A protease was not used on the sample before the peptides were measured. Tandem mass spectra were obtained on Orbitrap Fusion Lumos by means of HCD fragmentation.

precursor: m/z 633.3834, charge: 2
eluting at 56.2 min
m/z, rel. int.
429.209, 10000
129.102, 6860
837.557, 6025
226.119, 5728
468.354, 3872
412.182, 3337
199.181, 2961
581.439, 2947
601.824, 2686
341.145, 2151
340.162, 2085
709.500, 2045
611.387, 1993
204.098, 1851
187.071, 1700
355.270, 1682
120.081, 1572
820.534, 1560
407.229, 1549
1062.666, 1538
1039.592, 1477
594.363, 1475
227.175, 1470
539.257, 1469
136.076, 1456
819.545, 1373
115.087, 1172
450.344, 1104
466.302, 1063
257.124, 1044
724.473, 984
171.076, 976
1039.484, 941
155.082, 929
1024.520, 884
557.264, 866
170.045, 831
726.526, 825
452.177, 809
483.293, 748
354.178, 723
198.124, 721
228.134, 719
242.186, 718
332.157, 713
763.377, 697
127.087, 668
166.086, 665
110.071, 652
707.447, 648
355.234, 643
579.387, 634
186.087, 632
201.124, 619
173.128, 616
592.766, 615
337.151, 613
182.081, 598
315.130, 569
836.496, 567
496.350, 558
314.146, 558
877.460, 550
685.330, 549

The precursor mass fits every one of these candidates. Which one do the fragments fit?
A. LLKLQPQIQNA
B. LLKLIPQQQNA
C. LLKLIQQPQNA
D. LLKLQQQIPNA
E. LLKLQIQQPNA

LLKLIQQPQNA, candidate C. In terms of matched b and y ions, the counts are 7 for A, 9 for B, 13 for C, 7 for D and 10 for E.

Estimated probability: 99%
Fragment ions:
mz,ion
204.098,y2
332.157,y3
429.209,y4
557.264,y5
685.330,y6
1039.592,y9
227.175,b2
355.270,b3
468.354,b4
581.439,b5
709.500,b6
837.557,b7
1062.666,b9
186.087,y2-H2O
187.071,y2-NH3
314.146,y3-H2O
315.130,y3-NH3
412.182,y4-NH3
450.344,b4-H2O
819.545,b7-H2O
820.534,b7-NH3
199.181,a2
198.124,QP-CO internal
226.119,QP internal
242.186,LK internal
257.124,QQ internal
340.162,PQN internal
354.178,QQP internal
355.234,LIQ internal
483.293,LIQQ internal